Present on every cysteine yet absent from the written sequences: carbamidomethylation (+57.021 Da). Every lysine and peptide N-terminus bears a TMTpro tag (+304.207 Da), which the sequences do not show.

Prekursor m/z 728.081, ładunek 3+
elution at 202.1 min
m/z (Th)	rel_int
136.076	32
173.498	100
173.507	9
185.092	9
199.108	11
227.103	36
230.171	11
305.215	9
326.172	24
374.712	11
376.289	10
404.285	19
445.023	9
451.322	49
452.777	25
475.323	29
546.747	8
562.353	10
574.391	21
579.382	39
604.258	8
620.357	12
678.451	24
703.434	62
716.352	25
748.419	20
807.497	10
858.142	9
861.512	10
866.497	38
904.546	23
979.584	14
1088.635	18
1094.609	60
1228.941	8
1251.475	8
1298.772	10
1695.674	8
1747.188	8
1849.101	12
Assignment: VAVEYLDPSPEVQK (secure, 99%)
Monoisotopic mass: 2181.2178 Da
Share of listed intensity explained: 67%
Organism: Mus musculus
Precursor neutral mass: 2181.221 Da
Residues whose order the peaks leave open: P8-S9
Annotation: imm. Y at 136.076, int. PS at 185.092, int. PE-28 at 199.108, int. PE at 227.103, whole tag at 305.215, int. LDP at 326.172, a1 at 376.289, b1 at 404.285, y1 at 451.322, y5^2+ at 452.777, b2 at 475.323, y2-17 at 562.353, b3 at 574.391, y2 at 579.382, y3 at 678.451, b4 at 703.434, y4 at 807.497, b5 at 866.497, y5 at 904.546, b6 at 979.584, y7 at 1088.635, b7 at 1094.609

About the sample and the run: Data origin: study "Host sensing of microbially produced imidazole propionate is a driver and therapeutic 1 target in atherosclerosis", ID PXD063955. The sample comes from Mus musculus. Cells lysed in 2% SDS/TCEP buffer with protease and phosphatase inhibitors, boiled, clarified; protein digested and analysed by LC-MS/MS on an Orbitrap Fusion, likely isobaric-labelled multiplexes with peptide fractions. Enzyme used for proteolysis: trypsin. Setup: Orbitrap Fusion, HCD.